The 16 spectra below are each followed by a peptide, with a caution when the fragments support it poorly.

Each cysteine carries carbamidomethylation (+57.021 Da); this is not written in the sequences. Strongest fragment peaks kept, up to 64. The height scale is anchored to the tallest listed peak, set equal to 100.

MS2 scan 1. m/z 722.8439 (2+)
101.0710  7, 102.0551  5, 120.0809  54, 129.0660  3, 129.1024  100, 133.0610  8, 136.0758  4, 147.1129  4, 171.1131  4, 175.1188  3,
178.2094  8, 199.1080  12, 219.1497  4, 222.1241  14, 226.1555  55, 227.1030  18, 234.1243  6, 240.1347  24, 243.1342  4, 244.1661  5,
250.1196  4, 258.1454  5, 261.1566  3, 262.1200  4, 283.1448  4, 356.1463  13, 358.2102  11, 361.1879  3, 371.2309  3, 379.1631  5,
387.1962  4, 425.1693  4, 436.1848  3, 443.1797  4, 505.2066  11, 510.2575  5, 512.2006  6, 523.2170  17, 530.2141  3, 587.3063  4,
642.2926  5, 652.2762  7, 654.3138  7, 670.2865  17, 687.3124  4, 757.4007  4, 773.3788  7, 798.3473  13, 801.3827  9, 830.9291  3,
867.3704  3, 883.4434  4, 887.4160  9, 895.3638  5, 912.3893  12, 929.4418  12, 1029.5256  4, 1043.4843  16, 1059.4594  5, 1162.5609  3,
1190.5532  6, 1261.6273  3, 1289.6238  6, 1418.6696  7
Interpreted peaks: y1 +R = 175.1188; y3 +GM(ox) = 379.1631; y4 +G = 436.1848; y5 +S = 523.2170; y6 +F = 670.2865; y7 +Q = 798.3473; b4 = 510.2575; y5-H2O = 505.2066; y6-H2O = 652.2762; b6-H2O = 757.4007; immonium Q = 101.0710; immonium F = 120.0809
Candidate sequences:
  KHFPHQFSGGM(ox)R, probability 90%
Explained intensity: 23%

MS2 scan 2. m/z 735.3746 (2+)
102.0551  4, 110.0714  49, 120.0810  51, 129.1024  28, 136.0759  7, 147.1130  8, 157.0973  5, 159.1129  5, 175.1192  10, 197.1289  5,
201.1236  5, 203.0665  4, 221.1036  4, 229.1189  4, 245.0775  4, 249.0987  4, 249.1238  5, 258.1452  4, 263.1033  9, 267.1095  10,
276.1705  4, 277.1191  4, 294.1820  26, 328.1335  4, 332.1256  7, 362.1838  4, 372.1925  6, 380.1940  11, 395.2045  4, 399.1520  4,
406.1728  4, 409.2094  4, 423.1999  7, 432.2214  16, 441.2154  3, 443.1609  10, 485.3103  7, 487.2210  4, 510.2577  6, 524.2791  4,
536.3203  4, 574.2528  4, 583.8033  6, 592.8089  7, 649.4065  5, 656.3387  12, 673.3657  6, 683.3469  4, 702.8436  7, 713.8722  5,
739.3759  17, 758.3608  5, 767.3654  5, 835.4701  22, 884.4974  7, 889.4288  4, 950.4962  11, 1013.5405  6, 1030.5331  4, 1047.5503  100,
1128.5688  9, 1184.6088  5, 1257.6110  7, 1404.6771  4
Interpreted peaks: y1 +R = 175.1192; y2 +T = 276.1705; y4 +FL = 536.3203; y5 +I = 649.4065; y7 +GE = 835.4701; y8 +D = 950.4962; y9 +P = 1047.5503; y9²⁺ = 524.2791; y10 +H = 1184.6088; y10²⁺ = 592.8089; y9-NH3 = 1030.5331; y10-H2O²⁺ = 583.8033; internal EH-H2O = 249.0987; internal EH = 267.1095; internal PDGE = 399.1520; immonium E = 102.0551; immonium H = 110.0714; immonium F = 120.0810
Candidate sequences:
  (ac)-LEHPDGEIFLTR isolated at M+1, probability 99%
Explained intensity: 48%

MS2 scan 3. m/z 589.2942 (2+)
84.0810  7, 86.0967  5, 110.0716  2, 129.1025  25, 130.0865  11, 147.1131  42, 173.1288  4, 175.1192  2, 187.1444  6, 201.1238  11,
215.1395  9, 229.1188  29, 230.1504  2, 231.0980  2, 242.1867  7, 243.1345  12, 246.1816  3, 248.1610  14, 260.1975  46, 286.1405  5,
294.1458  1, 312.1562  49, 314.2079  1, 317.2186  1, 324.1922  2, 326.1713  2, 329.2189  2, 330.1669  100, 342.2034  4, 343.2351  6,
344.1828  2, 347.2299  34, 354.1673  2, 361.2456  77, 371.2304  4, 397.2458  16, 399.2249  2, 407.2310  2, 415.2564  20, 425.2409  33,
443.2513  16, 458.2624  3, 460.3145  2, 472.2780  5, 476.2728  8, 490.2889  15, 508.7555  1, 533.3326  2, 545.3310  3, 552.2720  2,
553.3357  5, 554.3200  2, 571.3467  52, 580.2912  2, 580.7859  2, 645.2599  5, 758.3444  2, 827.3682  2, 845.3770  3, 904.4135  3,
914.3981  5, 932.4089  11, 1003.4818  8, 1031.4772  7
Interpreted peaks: y1 +K = 147.1131; y2 +T = 248.1610; b2 +LD = 229.1188; b3 +T = 330.1669; b4 +K = 458.2624; y1-H2O = 129.1025; y1-NH3 = 130.0865; y2-H2O = 230.1504; y5-H2O²⁺ = 294.1458; b3-H2O = 312.1562; a2 = 201.1238; immonium K-NH3 = 84.0810; immonium L/I = 86.0967
Candidate sequences:
  LDTKNNNETK isolated at M+1, probability 30%
  LDTKN(deam)NNETK, probability 25%
  LDTKNN(deam)NETK, probability 20%
  LDTKNNN(deam)ETK, probability 10%

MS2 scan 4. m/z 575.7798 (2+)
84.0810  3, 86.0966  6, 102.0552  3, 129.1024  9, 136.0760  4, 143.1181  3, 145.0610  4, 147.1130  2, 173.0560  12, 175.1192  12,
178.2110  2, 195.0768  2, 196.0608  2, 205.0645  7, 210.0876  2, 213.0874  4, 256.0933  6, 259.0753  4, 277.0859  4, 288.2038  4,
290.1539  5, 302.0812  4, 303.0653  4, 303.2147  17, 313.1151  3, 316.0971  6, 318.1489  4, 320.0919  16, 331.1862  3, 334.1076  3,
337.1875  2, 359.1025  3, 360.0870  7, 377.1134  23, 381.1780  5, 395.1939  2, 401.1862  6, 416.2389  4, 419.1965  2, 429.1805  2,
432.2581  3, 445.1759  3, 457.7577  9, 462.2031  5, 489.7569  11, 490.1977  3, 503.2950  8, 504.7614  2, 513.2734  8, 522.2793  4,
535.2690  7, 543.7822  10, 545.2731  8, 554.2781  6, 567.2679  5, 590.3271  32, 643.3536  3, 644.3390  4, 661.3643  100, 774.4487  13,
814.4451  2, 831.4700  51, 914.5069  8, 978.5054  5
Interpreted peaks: y1 +R = 175.1192; y2 +K = 303.2147; y3 +E = 432.2581; y4 +A = 503.2950; y5 +S = 590.3271; y6 +A = 661.3643; y6²⁺ = 331.1862; y7 +I = 774.4487; y8 +G = 831.4700; y8²⁺ = 416.2389; y9 +M(ox) = 978.5054; y9²⁺ = 489.7569; y6-H2O = 643.3536; y6-NH3 = 644.3390; y8-NH3 = 814.4451; y9-CH4SO = 914.5069; y9-CH4SO²⁺ = 457.7577; internal M(ox)G = 205.0645; internal M(ox)GI = 318.1489; immonium K-NH3 = 84.0810; immonium L/I = 86.0966; immonium E = 102.0552
Candidate sequences:
  (ac)-EM(ox)GIASAEKR isolated at M+1, probability 90%
Explained intensity: 58%

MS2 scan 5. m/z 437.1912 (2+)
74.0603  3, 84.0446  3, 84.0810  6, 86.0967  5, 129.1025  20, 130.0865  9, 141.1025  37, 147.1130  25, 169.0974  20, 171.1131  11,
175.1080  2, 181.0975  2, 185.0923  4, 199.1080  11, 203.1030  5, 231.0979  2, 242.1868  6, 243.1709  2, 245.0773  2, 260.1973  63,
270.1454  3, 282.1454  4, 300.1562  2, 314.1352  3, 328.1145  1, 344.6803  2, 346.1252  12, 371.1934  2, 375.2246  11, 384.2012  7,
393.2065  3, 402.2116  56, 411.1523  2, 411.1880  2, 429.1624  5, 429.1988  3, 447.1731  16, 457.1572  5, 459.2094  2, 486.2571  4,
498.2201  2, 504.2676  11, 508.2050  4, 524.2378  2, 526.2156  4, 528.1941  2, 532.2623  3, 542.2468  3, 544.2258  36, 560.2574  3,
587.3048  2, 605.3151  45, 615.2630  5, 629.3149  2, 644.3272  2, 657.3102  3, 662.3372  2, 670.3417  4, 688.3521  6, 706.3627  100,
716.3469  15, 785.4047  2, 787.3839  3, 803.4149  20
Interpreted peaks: y1 +K = 147.1130; y2 +L = 260.1973; y3 +N(deam) = 375.2246; y4 +E = 504.2676; y5 +T = 605.3151; y1-H2O = 129.1025; y1-NH3 = 130.0865; y2-H2O = 242.1868; y2-NH3 = 243.1709; y4-H2O = 486.2571; y5-H2O = 587.3048; internal DTE-H2O = 328.1145; internal DTE = 346.1252; internal TEN(deam)L = 459.2094; immonium T = 74.0603; immonium E-H2O = 84.0446; immonium K-NH3 = 84.0810; immonium L/I = 86.0967
Candidate sequences:
  (ac)-E(pyro)DTEN(deam)LK, probability 90%
Explained intensity: 35%

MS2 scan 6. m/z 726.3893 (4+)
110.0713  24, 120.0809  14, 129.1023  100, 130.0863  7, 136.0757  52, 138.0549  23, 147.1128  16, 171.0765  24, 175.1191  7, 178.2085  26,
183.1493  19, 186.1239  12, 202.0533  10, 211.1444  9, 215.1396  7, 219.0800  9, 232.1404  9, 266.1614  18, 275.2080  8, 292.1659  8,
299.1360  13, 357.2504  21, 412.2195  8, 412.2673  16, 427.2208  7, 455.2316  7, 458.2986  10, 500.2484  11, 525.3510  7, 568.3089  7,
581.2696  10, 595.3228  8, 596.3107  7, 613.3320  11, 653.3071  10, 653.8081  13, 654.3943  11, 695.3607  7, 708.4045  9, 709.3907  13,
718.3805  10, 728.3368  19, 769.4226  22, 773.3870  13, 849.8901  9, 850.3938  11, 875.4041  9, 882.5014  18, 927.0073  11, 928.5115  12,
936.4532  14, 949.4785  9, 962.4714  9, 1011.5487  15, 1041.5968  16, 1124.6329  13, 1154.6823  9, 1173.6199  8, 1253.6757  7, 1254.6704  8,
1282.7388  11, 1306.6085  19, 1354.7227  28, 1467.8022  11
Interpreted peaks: y1 +K = 147.1128; y2 +K = 275.2080; y3 +H = 412.2673; y4 +I = 525.3510; y5 +E = 654.3943; y6 +D = 769.4226; y7 +L = 882.5014; y8 +E = 1011.5487; y9 +L = 1124.6329; y10 +E = 1253.6757; y11 +T = 1354.7227; y12 +I = 1467.8022; y16²⁺ = 927.0073; b2 +AM(ox) = 219.0800; b7 = 773.3870; b8 +Y = 936.4532; y1-H2O = 129.1023; y1-NH3 = 130.0863; b7-CH4SO = 709.3907; internal PLSE = 427.2208; immonium H = 110.0713; immonium Y = 136.0757; y10 iso1 = 1254.6704
Candidate sequences:
  AM(ox)KPLSEYLAEGKITELELDEIHKK isolated at M+1, probability 99%
Explained intensity: 47%

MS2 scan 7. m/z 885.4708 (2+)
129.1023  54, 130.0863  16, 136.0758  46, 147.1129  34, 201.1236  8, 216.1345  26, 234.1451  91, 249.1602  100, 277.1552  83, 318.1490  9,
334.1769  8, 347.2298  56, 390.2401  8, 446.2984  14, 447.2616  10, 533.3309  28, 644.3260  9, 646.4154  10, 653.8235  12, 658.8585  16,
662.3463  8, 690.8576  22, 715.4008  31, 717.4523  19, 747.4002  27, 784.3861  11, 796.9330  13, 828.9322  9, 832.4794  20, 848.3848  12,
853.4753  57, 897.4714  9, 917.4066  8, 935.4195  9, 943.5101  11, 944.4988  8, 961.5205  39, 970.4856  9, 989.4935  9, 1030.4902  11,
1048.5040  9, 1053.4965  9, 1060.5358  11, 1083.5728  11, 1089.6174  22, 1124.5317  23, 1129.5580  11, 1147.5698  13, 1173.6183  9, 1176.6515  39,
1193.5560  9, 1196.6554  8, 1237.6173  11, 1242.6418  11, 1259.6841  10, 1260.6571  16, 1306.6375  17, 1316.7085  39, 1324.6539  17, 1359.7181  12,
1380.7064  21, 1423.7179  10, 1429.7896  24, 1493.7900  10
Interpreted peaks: y1 +K = 147.1129; y2 +S = 234.1451; y3 +L = 347.2298; y4 +V = 446.2984; y5 +S = 533.3309; y6 +L = 646.4154; y7 +A = 717.4523; y8 +D = 832.4794; y9 +E = 961.5205; y10 +K = 1089.6174; y11 +S = 1176.6515; y12²⁺ +M(ox) = 662.3463; y13 +G = 1380.7064; y13²⁺ = 690.8576; y14 +L = 1493.7900; y14²⁺ = 747.4002; y15²⁺ +Y = 828.9322; b2 +LY = 277.1552; b3 +L = 390.2401; b4 +G = 447.2616; b9 = 1053.4965; b10 +A = 1124.5317; b11 +L = 1237.6173; b12 +S = 1324.6539; b13 +V = 1423.7179; y1-H2O = 129.1023; y1-NH3 = 130.0863; y2-H2O = 216.1345; y9-H2O = 943.5101; y9-NH3 = 944.4988; y12-CH4SO = 1259.6841; y13-CH4SO = 1316.7085; y13-CH4SO²⁺ = 658.8585; y14-CH4SO = 1429.7896; y14-CH4SO²⁺ = 715.4008; y15-CH4SO²⁺ = 796.9330; b9-CH4SO = 989.4935; b10-CH4SO = 1060.5358; b11-CH4SO = 1173.6183; b12-CH4SO = 1260.6571; b12-H2O = 1306.6375; b12-H2O²⁺ = 653.8235; b13-CH4SO = 1359.7181; a2 = 249.1602; precursor-CH4SO²⁺ = 853.4753; internal LS = 201.1236; internal LGM(ox) = 318.1490; internal YLG = 334.1769; immonium Y = 136.0758
Candidate sequences:
  LYLGM(ox)SKEDALSVLSK, probability 99%
Explained intensity: 89%

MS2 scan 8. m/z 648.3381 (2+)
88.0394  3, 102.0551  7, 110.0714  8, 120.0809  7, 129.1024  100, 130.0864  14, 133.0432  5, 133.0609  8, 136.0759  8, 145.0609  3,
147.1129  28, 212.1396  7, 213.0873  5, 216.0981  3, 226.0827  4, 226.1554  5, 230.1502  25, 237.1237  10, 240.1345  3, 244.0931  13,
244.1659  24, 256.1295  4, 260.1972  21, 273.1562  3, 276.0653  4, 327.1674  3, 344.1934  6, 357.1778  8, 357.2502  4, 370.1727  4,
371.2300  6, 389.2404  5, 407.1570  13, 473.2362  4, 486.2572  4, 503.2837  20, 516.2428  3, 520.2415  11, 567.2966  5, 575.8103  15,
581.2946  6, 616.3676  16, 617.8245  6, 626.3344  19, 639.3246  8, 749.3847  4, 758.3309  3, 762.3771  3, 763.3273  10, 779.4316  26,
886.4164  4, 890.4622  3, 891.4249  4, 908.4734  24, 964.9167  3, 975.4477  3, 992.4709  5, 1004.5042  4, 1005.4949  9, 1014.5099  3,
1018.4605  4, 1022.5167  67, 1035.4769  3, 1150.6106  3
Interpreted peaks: y1 +K = 147.1129; y2 +I = 260.1972; y3 +E = 389.2404; y4 +N = 503.2837; y5 +I = 616.3676; y6 +Y = 779.4316; y7 +E = 908.4734; y8 +N = 1022.5167; y9 +K = 1150.6106; y9²⁺ = 575.8103; y1-H2O = 129.1024; y1-NH3 = 130.0864; y3-H2O = 371.2300; y4-NH3 = 486.2572; y7-H2O = 890.4622; y8-H2O = 1004.5042; y8-NH3 = 1005.4949; y9-NH3²⁺ = 567.2966; a2 = 244.1659; internal NE-CO = 216.0981; internal NE-H2O = 226.0827; internal NE = 244.0931; internal INE = 357.1778; internal NEY = 407.1570; internal NEYI = 520.2415; immonium E = 102.0551; immonium Y = 136.0759
Candidate sequences:
  (ac)-TKNEYINEIK isolated at M+2, probability 99%
Explained intensity: 68%

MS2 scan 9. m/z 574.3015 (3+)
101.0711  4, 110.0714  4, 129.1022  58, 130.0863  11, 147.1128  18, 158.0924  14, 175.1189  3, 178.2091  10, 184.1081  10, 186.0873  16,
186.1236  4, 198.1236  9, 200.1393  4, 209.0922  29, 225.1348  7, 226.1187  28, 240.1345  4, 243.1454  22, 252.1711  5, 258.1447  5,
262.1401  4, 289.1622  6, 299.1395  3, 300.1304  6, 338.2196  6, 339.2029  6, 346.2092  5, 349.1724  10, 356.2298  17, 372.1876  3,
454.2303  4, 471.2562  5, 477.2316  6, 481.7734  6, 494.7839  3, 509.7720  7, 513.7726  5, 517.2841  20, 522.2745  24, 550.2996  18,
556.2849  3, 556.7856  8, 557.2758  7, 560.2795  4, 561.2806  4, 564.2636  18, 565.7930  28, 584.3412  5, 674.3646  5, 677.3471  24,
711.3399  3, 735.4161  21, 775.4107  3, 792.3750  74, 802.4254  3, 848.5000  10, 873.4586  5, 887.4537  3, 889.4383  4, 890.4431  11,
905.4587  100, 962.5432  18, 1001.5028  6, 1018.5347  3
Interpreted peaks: none
Candidate sequences: unknown

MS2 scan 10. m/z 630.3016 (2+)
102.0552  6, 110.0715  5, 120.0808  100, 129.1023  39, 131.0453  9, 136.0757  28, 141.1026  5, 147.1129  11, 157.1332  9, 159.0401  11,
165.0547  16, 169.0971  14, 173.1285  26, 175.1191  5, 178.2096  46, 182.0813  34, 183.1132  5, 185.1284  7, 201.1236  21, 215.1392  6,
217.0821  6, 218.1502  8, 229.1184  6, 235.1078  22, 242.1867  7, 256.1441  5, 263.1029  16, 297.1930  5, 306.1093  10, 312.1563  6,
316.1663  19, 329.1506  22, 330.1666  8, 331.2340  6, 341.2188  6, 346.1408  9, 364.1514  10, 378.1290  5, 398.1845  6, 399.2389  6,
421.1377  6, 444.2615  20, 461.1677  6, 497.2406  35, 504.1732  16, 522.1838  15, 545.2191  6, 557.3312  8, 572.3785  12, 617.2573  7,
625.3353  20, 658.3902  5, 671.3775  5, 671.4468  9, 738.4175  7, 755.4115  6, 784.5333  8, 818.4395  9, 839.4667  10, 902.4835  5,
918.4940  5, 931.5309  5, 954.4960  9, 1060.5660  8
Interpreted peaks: y1 +Y = 182.0813; y2 +F = 329.1506; y4 +PA = 497.2406; y5 +K = 625.3353; y6 +L = 738.4175; y7 +T = 839.4667; y8 +D = 954.4960; internal KPA = 297.1930; internal DTL-H2O = 312.1563; internal PAF = 316.1663; internal DTL = 330.1666; internal FDT-H2O = 346.1408; internal FDT = 364.1514; internal KPAF = 444.2615; immonium F = 120.0808; immonium Y = 136.0757
Candidate sequences:
  (ac)-DFDTLKPAFY isolated at M+1, probability 90%
Explained intensity: 41%

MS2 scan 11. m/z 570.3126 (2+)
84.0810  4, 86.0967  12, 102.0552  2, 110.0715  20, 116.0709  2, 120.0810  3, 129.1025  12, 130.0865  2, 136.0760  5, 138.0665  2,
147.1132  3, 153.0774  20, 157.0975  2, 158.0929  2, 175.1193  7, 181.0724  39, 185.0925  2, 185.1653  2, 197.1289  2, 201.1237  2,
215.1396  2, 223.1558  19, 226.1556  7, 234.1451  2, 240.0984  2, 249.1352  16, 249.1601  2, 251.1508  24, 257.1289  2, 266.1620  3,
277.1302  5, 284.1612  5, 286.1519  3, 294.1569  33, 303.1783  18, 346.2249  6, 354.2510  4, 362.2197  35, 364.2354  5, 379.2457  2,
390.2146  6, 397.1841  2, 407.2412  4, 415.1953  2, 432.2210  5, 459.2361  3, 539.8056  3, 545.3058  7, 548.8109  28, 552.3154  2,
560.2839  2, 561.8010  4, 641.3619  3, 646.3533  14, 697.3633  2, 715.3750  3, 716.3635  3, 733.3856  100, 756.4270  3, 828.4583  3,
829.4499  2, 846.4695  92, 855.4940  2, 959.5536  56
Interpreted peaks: y1 +R = 175.1193; y2 +Q = 303.1783; y3 +E = 432.2210; y4 +I = 545.3058; y5 +T = 646.3533; y6 +S = 733.3856; y7 +I = 846.4695; y8 +L = 959.5536; y1-NH3 = 158.0929; y2-NH3 = 286.1519; y3-NH3 = 415.1953; y6-H2O = 715.3750; y6-NH3 = 716.3635; y7-H2O = 828.4583; y7-NH3 = 829.4499; internal TI-H2O = 197.1289; internal IS = 201.1237; internal TI = 215.1396; immonium L/I = 86.0967; immonium E = 102.0552; immonium H = 110.0715
Candidate sequences:
  (ac)-HLISTIEQR isolated at M+1, probability 90%
Explained intensity: 52%

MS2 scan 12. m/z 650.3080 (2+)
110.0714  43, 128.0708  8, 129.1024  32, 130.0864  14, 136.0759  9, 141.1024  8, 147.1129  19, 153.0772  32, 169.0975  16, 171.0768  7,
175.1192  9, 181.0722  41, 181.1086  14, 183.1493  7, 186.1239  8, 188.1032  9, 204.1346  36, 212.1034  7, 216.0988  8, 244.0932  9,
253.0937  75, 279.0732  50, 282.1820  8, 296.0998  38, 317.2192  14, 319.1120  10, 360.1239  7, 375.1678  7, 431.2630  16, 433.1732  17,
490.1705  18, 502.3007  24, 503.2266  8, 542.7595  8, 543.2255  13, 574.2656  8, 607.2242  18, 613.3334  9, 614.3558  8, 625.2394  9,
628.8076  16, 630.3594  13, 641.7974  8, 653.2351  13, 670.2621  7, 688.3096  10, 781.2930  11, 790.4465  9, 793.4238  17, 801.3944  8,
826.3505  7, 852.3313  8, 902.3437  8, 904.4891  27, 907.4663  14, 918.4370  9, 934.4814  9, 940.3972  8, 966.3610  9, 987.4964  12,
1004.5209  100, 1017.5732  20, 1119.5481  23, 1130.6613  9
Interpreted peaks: y1 +K = 147.1129; y2 +G = 204.1346; y3 +L = 317.2192; y4 +N = 431.2630; y5 +A = 502.3007; y6 +Q = 630.3594; y7 +Y = 793.4238; y8 +N = 907.4663; y9 +P = 1004.5209; y10 +D = 1119.5481; y1-H2O = 129.1024; y1-NH3 = 130.0864; y2-H2O = 186.1239; y6-NH3 = 613.3334; y9-NH3 = 987.4964; internal PNY = 375.1678; internal PNYQ = 503.2266; internal PNYQA = 574.2656; internal PNYQAN = 688.3096; immonium H = 110.0714; immonium Y = 136.0759
Candidate sequences:
  (ac)-HDPNYQANLGK isolated at M+1, probability 90%
Explained intensity: 40%

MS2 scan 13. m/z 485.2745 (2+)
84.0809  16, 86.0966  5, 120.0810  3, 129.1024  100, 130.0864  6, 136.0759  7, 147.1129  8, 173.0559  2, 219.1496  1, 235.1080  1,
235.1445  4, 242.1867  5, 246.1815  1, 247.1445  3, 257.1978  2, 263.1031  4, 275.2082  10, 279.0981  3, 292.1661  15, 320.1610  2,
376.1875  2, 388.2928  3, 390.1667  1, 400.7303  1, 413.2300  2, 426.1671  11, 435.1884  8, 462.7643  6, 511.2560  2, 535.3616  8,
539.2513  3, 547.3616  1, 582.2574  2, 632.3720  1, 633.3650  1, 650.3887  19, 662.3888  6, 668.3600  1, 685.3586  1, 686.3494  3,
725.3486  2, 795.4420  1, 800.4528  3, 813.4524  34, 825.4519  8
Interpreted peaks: y1 +K = 147.1129; y2 +K = 275.2082; y4 +IF = 535.3616; y5 +N(deam) = 650.3887; y6 +Y = 813.4524; y1-H2O = 129.1024; y1-NH3 = 130.0864; y2-H2O = 257.1978; y5-NH3 = 633.3650; internal N(deam)IF = 376.1875; internal YN(deam)IF = 539.2513; immonium K-NH3 = 84.0809; immonium L/I = 86.0966; immonium F = 120.0810; immonium Y = 136.0759
Candidate sequences:
  (ac)-LYN(deam)IFKK isolated at M+1, probability 90%
Explained intensity: 68%

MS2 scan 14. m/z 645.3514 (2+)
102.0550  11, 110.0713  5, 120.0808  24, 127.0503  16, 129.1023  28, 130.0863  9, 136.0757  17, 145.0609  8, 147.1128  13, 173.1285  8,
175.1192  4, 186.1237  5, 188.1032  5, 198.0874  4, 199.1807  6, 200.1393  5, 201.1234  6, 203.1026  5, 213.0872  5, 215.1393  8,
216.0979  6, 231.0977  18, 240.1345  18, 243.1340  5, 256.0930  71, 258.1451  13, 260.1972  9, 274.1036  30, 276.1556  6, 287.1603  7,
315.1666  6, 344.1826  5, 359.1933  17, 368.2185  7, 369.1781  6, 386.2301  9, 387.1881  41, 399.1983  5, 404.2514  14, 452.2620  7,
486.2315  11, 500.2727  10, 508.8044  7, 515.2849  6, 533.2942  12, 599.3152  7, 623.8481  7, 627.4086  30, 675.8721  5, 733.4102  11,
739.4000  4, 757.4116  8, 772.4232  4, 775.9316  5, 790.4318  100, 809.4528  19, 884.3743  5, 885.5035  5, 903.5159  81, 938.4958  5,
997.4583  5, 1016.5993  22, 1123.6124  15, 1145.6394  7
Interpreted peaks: y1 +K = 147.1128; y2 +E = 276.1556; y3 +K = 404.2514; y4 +E = 533.2942; y6 +SI = 733.4102; y7 +G = 790.4318; y8 +L = 903.5159; y8²⁺ = 452.2620; y9 +I = 1016.5993; y9²⁺ = 508.8044; y10 +E = 1145.6394; y1-H2O = 129.1023; y1-NH3 = 130.0863; y2-H2O = 258.1451; y4-H2O = 515.2849; y7-H2O = 772.4232; y8-H2O = 885.5035; internal EKE-H2O = 369.1781; internal EKE = 387.1881; internal IEKE = 500.2727; immonium E = 102.0550
Candidate sequences:
  (ac)-TEILGSIEKEK isolated at M+1, probability 90%
Explained intensity: 47%

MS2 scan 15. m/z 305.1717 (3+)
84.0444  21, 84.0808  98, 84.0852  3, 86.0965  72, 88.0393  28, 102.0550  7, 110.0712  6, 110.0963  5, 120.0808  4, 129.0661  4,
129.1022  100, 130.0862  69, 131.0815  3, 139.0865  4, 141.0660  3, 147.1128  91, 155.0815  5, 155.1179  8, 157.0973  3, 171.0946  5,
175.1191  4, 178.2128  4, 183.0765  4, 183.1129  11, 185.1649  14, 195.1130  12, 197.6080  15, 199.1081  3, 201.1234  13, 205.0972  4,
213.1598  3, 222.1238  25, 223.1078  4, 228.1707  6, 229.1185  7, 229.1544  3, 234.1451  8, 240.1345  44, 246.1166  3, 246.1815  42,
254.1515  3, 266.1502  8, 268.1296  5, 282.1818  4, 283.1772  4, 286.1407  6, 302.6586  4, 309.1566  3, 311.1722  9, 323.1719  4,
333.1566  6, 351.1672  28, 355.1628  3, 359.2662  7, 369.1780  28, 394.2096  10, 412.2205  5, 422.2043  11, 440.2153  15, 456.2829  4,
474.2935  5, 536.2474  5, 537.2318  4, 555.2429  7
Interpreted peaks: y1 +K = 147.1128; y2 +V = 246.1815; y3 +L = 359.2662; y4 +D = 474.2935; b2 +(pyro)-EK = 240.1345; b3 +E = 369.1780; b4 +A = 440.2153; b5 +D = 555.2429; y1-H2O = 129.1022; y1-NH3 = 130.0862; y2-H2O = 228.1707; y2-NH3 = 229.1544; y4-H2O = 456.2829; b2-H2O = 222.1238; b2-NH3 = 223.1078; b3-H2O = 351.1672; b4-H2O = 422.2043; b5-H2O = 537.2318; a1 = 84.0444; a4 = 412.2205; internal LV-CO = 185.1649; internal DL-CO = 201.1234; internal LV = 213.1598; internal DL = 229.1185; immonium K-NH3 = 84.0808; immonium L/I = 86.0965; immonium D = 88.0393; immonium E = 102.0550
Candidate sequences:
  (pyro)-EKEADLVK, probability 99%
Explained intensity: 79%

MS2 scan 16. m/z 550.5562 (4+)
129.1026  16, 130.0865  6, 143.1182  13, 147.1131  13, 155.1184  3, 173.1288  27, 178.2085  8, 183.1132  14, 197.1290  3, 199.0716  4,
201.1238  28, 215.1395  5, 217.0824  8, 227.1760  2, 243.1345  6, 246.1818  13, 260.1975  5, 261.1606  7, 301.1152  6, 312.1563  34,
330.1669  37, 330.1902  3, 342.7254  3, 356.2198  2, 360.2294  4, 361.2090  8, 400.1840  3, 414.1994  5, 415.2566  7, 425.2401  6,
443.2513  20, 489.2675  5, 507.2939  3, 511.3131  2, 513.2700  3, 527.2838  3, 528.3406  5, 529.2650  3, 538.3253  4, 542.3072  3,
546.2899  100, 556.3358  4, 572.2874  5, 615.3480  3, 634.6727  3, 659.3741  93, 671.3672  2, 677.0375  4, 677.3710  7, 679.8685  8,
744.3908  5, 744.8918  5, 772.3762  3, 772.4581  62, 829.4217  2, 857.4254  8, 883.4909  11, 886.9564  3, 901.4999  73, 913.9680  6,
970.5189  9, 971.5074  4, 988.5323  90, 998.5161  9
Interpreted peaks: none
Candidate sequences: no peptide assigned

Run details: Origin (species): Borreliella burgdorferi. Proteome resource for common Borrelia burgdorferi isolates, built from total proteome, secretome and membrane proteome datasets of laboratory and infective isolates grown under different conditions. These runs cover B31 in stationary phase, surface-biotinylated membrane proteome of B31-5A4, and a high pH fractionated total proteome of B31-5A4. Cultured spirochetes; membrane proteins enriched by surface biotinylation, total proteome fractionated by high pH reversed-phase chromatography; tryptic digests analysed by LC-MS/MS (Q Exactive and other instruments).